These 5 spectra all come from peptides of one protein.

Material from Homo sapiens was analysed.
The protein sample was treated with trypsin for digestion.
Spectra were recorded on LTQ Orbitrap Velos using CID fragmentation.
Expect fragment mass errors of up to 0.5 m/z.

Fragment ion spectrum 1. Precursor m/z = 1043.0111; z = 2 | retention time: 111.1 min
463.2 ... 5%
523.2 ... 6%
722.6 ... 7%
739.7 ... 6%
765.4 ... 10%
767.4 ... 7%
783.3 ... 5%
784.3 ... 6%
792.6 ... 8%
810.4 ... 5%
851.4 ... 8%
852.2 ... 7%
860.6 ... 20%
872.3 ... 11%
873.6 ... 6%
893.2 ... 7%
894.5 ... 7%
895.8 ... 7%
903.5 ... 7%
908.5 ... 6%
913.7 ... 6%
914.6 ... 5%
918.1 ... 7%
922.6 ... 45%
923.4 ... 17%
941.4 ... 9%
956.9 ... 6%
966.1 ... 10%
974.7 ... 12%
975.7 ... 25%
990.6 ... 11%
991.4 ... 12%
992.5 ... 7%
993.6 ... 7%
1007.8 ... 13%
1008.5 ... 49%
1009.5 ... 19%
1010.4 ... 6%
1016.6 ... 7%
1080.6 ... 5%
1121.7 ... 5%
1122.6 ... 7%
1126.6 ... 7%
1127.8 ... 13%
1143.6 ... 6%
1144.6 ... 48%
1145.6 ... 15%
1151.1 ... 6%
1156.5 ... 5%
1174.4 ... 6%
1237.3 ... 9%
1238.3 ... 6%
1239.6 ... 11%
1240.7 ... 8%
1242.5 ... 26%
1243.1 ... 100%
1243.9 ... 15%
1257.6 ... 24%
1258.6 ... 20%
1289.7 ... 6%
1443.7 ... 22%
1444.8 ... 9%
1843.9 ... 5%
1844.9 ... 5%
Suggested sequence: YSDFEWLK[Label:13C(6)15N(2)]NELER[Label:13C(6)15N(4)]DSK[Label:13C(6)15N(2)] (0.99)
Matched peaks: {"y8": 1008.5, "y9": 1144.6, "b14²⁺": 922.6, "y10": 1257.6, "y11": 1443.7, "y13²⁺": 860.6, "y10 isotope": 1258.6, "y8 isotope": 1009.5, "y9 isotope": 1145.6, "y8-NH3": 991.4, "y10-H2O": 1239.6, "y6": 765.4, "b15²⁺": 966.1, "y11 isotope": 1444.8, "b7": 941.4, "y13-H2O²⁺": 851.4, "y8-NH3 isotope": 992.5, "y7": 894.5, "y9-H2O": 1126.6, "y14²⁺": 918.1, "y11²⁺": 722.6, "y4": 523.2, "b14 isotope": 1844.9, "b6-H2O": 810.4, "b14": 1843.9}

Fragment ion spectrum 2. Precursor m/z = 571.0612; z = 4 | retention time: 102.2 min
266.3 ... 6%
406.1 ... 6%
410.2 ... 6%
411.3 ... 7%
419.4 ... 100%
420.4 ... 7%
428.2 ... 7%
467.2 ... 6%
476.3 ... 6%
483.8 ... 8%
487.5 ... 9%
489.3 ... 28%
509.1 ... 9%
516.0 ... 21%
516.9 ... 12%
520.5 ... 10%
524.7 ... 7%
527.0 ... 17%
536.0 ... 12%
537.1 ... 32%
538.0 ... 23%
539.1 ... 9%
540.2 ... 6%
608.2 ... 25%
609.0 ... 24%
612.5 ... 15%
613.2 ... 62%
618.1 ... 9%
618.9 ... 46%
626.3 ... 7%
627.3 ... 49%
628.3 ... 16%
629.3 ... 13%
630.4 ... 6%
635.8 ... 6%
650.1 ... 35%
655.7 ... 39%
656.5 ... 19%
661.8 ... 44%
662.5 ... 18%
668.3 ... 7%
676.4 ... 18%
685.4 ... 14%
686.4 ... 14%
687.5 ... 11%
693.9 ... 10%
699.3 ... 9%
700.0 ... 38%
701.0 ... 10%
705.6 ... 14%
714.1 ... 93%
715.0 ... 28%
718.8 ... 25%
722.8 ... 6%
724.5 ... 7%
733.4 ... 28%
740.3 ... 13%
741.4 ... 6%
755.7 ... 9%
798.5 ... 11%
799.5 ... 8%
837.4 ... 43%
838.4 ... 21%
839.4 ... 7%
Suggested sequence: QGLEQFINK[Label:13C(6)15N(2)]IAGHPLAQNER[Label:13C(6)15N(4)] (0.99)
Matched peaks: {"y7²⁺": 419.4, "b13-H2O²⁺": 714.1, "y5": 627.3, "y16³⁺ or b17³⁺": 618.9, "y17³⁺": 661.8, "y7": 837.4, "b19³⁺": 700.0, "y13²⁺": 733.4, "y7 isotope": 838.4, "y12²⁺": 676.4, "y5 isotope": 628.3, "b6-H2O": 685.4, "y6": 740.3, "b7-H2O": 798.5, "y13-H2O²⁺": 724.5, "y6 isotope": 741.4}

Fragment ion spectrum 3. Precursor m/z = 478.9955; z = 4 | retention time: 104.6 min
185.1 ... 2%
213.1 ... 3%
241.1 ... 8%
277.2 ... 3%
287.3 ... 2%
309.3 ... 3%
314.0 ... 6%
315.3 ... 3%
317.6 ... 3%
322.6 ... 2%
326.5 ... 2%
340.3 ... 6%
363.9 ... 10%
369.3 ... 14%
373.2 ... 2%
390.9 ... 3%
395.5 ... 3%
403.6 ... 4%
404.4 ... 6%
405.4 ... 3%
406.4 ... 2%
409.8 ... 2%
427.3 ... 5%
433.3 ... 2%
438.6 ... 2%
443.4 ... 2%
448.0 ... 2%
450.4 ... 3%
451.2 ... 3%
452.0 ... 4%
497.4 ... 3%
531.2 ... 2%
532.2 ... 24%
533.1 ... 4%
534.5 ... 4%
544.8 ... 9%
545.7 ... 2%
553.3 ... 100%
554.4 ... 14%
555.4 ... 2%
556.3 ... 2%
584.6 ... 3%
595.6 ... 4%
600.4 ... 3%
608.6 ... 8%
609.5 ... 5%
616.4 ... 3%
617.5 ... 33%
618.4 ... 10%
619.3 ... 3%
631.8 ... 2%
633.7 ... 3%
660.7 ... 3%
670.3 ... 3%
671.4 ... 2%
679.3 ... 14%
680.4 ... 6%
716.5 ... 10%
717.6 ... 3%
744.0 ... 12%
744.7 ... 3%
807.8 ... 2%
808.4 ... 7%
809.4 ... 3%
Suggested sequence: R[Label:13C(6)15N(4)]YSDFEWLK[Label:13C(6)15N(2)]NELER[Label:13C(6)15N(4)] (0.99)
Matched peaks: {"y8²⁺": 553.3, "y9²⁺": 617.5, "b4": 532.2, "b5": 679.3, "y8³⁺": 369.3, "b11²⁺": 744.0, "b6": 808.4, "b5 isotope": 680.4, "y3": 427.3, "b4 isotope": 533.1, "y5": 670.3, "b6 isotope": 809.4, "y1": 185.1}

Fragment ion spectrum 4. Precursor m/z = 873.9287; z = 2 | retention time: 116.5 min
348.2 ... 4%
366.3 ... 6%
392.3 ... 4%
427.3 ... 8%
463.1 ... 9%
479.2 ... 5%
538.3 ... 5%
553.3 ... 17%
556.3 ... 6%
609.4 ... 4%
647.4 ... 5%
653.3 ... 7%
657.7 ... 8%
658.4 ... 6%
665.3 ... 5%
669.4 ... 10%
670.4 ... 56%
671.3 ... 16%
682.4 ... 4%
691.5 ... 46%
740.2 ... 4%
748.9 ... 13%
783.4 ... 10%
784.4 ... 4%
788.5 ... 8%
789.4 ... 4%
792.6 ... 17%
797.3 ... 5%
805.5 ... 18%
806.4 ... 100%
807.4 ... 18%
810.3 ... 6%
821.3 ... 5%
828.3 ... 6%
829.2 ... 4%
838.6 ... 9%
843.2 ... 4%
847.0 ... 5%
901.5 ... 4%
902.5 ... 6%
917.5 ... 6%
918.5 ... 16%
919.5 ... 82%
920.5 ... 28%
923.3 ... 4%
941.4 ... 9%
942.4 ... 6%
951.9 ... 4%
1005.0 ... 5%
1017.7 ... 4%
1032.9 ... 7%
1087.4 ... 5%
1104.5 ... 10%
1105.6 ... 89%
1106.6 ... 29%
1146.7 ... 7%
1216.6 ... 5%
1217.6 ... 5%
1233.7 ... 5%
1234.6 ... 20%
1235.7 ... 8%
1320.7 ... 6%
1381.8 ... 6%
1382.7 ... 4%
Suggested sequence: YSDFEWLK[Label:13C(6)15N(2)]NELER[Label:13C(6)15N(4)] (0.99)
Matched peaks: {"y6": 806.4, "y8": 1105.6, "y7": 919.5, "y5": 670.4, "y10²⁺": 691.5, "y8 isotope": 1106.6, "y7 isotope": 920.5, "y9": 1234.6, "y6 isotope": 807.4, "y12²⁺": 792.6, "y8²⁺": 553.3, "y5 isotope": 671.3, "y11²⁺": 748.9, "y12-H2O²⁺": 783.4, "b7": 941.4, "y9 isotope": 1235.7, "y6-H2O": 788.5, "y3": 427.3, "y5-NH3": 653.3, "y7-NH3": 902.5, "y4": 556.3, "b6": 828.3, "b7 isotope": 942.4, "b6-H2O": 810.3, "b10": 1320.7, "y10": 1381.8, "b3": 366.3, "y9-H2O": 1216.6, "y4-H2O": 538.3, "y7-H2O": 901.5, "b3-H2O": 348.2, "y10 isotope": 1382.7}

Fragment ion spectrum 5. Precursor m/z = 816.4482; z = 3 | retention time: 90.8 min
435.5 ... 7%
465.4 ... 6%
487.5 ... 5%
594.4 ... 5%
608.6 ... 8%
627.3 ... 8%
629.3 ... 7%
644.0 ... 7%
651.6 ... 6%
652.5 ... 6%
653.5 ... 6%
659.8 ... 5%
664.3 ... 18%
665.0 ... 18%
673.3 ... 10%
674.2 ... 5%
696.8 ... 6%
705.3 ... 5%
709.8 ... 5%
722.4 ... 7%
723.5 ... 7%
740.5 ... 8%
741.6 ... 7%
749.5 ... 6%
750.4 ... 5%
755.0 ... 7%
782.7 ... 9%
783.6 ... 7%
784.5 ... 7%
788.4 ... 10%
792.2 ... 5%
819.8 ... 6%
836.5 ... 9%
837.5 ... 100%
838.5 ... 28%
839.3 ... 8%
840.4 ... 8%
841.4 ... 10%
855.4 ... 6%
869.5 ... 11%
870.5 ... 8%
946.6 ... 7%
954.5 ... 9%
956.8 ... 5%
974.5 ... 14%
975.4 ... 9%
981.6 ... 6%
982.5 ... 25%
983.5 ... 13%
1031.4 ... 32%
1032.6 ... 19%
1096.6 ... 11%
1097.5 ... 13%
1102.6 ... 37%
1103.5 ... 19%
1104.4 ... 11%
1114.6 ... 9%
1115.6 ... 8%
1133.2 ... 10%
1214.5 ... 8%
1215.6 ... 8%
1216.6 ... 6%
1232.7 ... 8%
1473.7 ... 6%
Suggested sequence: R[Label:13C(6)15N(4)]QGLEQFINK[Label:13C(6)15N(2)]IAGHPLAQNER[Label:13C(6)15N(4)] (0.99)
Matched peaks: {"y7": 837.5, "y10": 1102.6, "y9": 1031.4, "y7 isotope": 838.5, "b8": 982.5, "y9 isotope": 1032.6, "y10 isotope": 1103.5, "b11-H2O²⁺": 664.3, "y8": 974.5, "b8 isotope": 983.5, "b9": 1096.6, "b7": 869.5, "b11²⁺": 673.3, "a7": 841.4, "y8 isotope": 975.4, "y11": 1215.6, "b10": 1232.7, "y6": 740.5, "y5": 627.3, "b17²⁺": 946.6, "y11 isotope": 1216.6, "b13": 1473.7, "b4": 465.4, "b5": 594.4, "b6-NH3": 705.3}

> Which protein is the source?
Sorting nexin-12 (SNX12, Q9UMY4).

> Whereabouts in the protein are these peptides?
RYSDFEWLKNELER (71-84), YSDFEWLKNELER (72-84), YSDFEWLKNELERDSK (72-87), RQGLEQFINKIAGHPLAQNER (120-140), QGLEQFINKIAGHPLAQNER (121-140).

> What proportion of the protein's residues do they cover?
38 of 162 residues; coverage 23%.